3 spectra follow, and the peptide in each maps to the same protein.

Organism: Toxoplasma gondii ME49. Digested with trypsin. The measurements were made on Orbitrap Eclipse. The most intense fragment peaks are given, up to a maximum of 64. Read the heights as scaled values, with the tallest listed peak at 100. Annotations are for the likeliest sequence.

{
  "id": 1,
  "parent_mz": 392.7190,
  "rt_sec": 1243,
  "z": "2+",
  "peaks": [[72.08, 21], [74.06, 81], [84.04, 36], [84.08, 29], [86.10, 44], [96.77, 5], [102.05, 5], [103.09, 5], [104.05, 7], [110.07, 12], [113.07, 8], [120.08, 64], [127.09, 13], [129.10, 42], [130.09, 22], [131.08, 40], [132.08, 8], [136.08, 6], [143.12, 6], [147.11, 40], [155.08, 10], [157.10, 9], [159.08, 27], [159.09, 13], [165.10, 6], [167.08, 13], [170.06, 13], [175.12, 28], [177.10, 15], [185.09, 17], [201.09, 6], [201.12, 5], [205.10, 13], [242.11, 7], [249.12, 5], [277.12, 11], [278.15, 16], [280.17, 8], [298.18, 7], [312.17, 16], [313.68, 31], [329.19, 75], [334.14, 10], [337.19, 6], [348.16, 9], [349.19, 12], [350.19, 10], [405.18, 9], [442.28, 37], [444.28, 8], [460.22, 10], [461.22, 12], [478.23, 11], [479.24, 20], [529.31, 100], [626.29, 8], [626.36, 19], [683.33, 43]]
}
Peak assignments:
y(5): 529.31
a(1): 74.06
y(3): 329.19
immonium L/I: 86.10
a(2): 131.08
y(4): 442.28
y(6)++: 313.68
y(1): 175.12
b(2): 159.08
y(6): 626.36
int PS: 185.09
y(3)-NH3: 312.17
int GP-CO: 127.09
int PS-H2O: 167.08
int GP: 155.08
int PS-CO: 157.10
int PSL-H2O: 280.17
int PSL: 298.18
int GPS: 242.11
int SL: 201.12
Suggested sequence: TGPSLPGR
Confidence in the match: 0.99

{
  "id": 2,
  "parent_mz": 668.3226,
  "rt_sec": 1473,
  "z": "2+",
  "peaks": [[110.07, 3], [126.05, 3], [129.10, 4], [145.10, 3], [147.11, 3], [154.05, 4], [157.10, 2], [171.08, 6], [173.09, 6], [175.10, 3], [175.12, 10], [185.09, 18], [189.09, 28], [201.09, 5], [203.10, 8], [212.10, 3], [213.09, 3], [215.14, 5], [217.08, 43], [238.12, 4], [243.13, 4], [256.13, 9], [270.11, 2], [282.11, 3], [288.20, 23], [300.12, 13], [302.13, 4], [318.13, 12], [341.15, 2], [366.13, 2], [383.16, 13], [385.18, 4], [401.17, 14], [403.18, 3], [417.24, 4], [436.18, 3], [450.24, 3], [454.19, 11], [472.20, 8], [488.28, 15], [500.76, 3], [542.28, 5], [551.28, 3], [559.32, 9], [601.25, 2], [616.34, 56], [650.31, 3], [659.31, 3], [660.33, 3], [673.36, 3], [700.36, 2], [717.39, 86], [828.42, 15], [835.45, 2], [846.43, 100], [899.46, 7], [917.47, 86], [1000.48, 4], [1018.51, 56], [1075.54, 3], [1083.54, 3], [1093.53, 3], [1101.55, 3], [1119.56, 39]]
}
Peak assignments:
y(8): 846.43
y(9): 917.47
y(7): 717.39
y(6): 616.34
y(10): 1018.51
b(2): 217.08
y(11): 1119.56
a(2): 189.09
y(2): 288.20
int TT-H2O: 185.09
y(8)-H2O: 828.42
y(4): 488.28
b(4)-H2O: 401.17
b(3)-H2O: 300.12
b(3): 318.13
y(1): 175.12
y(5): 559.32
b(5)-H2O: 472.20
int TT: 203.10
y(9)-H2O: 899.46
int TA: 173.09
int AE: 201.09
int EL-CO: 215.14
int EL: 243.13
y(3): 417.24
int TAE: 302.13
int TA-CO: 145.10
int ETTA: 403.18
y(11)-H2O++: 551.28
y(11)-H2O: 1101.55
parent-H2O++: 659.31
y(7)-NH3: 700.36
Suggested sequence: SETTAETGAAELR
Confidence in the match: 0.99

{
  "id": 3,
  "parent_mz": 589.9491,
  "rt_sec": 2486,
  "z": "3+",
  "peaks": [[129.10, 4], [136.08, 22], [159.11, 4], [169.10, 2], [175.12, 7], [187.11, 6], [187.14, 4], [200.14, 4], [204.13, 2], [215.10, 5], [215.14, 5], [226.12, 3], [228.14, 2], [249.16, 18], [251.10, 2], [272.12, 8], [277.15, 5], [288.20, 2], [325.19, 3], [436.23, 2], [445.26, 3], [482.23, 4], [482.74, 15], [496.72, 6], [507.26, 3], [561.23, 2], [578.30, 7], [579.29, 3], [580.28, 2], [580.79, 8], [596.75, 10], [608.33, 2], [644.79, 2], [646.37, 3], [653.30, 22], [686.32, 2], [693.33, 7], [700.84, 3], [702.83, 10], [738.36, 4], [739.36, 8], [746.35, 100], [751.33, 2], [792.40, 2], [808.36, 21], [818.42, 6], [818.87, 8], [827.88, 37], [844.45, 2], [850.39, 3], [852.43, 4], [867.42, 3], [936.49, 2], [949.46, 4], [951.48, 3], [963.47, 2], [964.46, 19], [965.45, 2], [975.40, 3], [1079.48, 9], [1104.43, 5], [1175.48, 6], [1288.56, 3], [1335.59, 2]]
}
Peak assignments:
y(12)++: 746.35
y(13)++: 827.88
y(10)++: 653.30
immonium Y: 136.08
a(2): 249.16
y(9)++: 596.75
y(11)++: 702.83
y(13)-H2O++: 818.87
y(1): 175.12
y(7)++: 496.72
int SV: 187.11
y(9)-NH3: 1175.48
b(2): 277.15
int SV-CO: 159.11
y(7)-NH3: 975.40
y(10)-NH3: 1288.56
y(3): 445.26
y(8)++: 561.23
int YS: 251.10
int SV-H2O: 169.10
y(10)-NH3++: 644.79
y(5)-NH3: 686.32
Suggested sequence: IYSVLAEC(cam)EEENRR
Confidence in the match: 0.99

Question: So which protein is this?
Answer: Bromodomain-containing protein (TGME49_263580, S8F505).

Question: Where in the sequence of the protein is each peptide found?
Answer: TGPSLPGR (298-305), IYSVLAECEEENRR (561-574), SETTAETGAAELR (601-613).

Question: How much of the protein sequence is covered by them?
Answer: Residue count: 35 covered of 714 total (5%).